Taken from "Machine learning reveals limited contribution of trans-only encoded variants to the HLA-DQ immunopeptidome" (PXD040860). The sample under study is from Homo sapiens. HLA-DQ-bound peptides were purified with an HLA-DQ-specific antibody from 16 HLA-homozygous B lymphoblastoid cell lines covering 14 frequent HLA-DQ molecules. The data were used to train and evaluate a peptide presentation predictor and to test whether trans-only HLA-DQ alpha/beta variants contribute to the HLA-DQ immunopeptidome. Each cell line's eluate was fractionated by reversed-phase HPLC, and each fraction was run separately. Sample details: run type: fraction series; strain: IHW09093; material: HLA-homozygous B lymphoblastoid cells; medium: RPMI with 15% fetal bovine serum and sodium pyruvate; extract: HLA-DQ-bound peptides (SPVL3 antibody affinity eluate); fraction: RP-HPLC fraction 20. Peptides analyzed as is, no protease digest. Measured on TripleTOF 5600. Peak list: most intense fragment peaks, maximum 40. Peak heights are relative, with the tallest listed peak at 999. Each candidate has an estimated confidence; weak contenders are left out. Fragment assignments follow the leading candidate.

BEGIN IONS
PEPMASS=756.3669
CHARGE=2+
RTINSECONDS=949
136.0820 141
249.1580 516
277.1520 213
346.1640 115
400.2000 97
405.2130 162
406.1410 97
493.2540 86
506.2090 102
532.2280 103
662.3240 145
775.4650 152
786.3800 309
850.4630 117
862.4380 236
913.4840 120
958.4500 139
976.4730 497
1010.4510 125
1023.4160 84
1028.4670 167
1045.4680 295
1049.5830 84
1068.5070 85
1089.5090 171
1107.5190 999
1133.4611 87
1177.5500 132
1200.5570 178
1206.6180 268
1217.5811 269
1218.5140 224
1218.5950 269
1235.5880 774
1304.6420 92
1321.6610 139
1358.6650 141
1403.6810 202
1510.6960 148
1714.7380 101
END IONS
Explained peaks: 506.2090 -> y5, 662.3240 -> y6, 862.4380 -> y8, 976.4730 -> y9, 1107.5190 -> y10, 1235.5880 -> y11, 277.1520 -> b2, 405.2130 -> b3, 1206.6180 -> b10, 1321.6610 -> b11, 958.4500 -> y9-H2O, 1089.5090 -> y10-H2O, 1217.5811 -> y11-H2O, 1218.5140 -> y11-NH3, 1304.6420 -> b11-NH3, 136.0820 -> a1, 249.1580 -> a2, 1218.5950 -> y11-H2O M+1
Peptide: YLQMNSLRAEDTA (firm, 99%)
Explained intensity: 64% | Cleavages seen: 8 of 12 | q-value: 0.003